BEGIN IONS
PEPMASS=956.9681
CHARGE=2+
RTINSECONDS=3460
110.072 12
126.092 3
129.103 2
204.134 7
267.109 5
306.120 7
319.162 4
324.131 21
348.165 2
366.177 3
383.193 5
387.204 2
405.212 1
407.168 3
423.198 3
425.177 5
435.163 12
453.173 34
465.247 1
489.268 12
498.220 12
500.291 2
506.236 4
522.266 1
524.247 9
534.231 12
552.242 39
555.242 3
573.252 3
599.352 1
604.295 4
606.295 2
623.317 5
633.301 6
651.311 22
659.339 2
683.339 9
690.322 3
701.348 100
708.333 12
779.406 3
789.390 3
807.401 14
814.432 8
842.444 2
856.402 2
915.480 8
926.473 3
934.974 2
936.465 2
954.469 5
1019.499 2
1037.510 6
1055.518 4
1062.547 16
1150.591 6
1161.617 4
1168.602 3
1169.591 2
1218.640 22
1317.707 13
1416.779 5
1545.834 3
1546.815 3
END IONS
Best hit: EGHEVVGVFTIPDK(+86.00)DGK (confidence 0.99)
PTMs: malonylation on K14; Mass error: +0.1 ppm; Bonds covered: 11 of 16; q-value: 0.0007; Protein match: Cytosolic 10-formyltetrahydrofolate dehydrogenase (Aldh1l1, Q8R0Y6); Protein's organism: Mus musculus; Residues whose order the peaks leave open: E1-H3, P12-K14, G16-K17
Interpreted peaks: 110.07: immonium H; 129.10: y1-H2O; 204.13: y2; 267.11: internal-HE; 306.12: b3-H2O; 319.16: y3; 324.13: b3; 348.17: internal-HEV-H2O; 366.18: internal-HEV; 405.21: internal-GVFT; 423.20: internal-GHEV; 425.18: a4; 435.16: b4-H2O; 453.17: b4; 465.25: internal-HEVV; 524.25: a5; 534.23: b5-H2O; 552.24: b5; 623.32: a6; 633.30: b6-H2O; 651.31: b6; 690.32: b7-H2O; 708.33: b7; 779.41: a8; 789.39: b8-H2O; 807.40: b8; 926.47: a9; 936.47: b9-H2O; 954.47: b9; 1037.51: b10-H2O; 1055.52: b10; 1150.59: b11-H2O; 1168.60: b11

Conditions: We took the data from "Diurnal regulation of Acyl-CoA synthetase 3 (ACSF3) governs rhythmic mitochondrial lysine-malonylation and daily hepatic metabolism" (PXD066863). The sample analysed here came from Mus musculus. The study asks how the mitochondrial enzyme ACSF3 drives daily rhythms of protein lysine malonylation and hepatic metabolism. Livers from control shRNA and Acsf3 knockdown mice were collected around the clock, spiked with a common heavy SILAC liver reference, and malonylated peptides were enriched and quantified. Experimental condition: material: liver; genotype: Acsf3 knockdown (sh-Acsf3); time: 21 hour; extract: anti-malonyl-lysine antibody enrichment; spike-in: heavy SILAC liver reference mix. The protein sample was treated with trypsin for digestion. Spectra were acquired by HCD fragmentation; the instrument was Orbitrap Exploris 480.